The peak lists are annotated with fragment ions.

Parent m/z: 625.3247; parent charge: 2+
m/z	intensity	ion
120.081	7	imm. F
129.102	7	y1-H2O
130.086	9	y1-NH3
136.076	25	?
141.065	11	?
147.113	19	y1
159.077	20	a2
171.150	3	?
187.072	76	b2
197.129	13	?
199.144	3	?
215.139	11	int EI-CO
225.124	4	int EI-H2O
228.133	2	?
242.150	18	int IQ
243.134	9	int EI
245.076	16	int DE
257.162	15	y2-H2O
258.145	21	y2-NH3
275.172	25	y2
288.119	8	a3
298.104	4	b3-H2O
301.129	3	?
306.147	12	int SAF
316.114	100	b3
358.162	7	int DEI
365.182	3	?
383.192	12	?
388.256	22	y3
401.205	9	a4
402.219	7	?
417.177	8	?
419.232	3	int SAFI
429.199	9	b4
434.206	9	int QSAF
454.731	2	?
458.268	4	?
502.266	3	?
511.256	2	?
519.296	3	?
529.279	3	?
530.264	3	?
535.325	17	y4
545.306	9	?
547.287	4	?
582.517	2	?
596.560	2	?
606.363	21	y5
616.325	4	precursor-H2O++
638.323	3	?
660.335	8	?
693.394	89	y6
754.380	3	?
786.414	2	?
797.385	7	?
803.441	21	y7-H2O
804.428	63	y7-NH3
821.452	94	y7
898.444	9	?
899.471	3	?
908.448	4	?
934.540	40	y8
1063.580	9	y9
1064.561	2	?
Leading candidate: ADEIQSAFIQK
Confidence in the match: 99%
Elemental formula: C55H88N14O19
Theoretical neutral mass: 1248.6350 Da
Bonds covered: 9 of 10
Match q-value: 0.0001
Precursor neutral mass: 1248.635 Da

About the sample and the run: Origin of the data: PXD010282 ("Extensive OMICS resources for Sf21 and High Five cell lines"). Species in the dataset: Spodoptera frugiperda and Trichoplusia ni. Conditions of this sample: strain: High Five; material: cells; extract: tryptic peptides, high pH reversed-phase prefractionated; method: MaxQuant Andromeda peak list, HCD FTMS. The sample was digested using trypsin. Peaks come from MaxQuant's processed lists, in which most multiply charged fragments are given as 1+.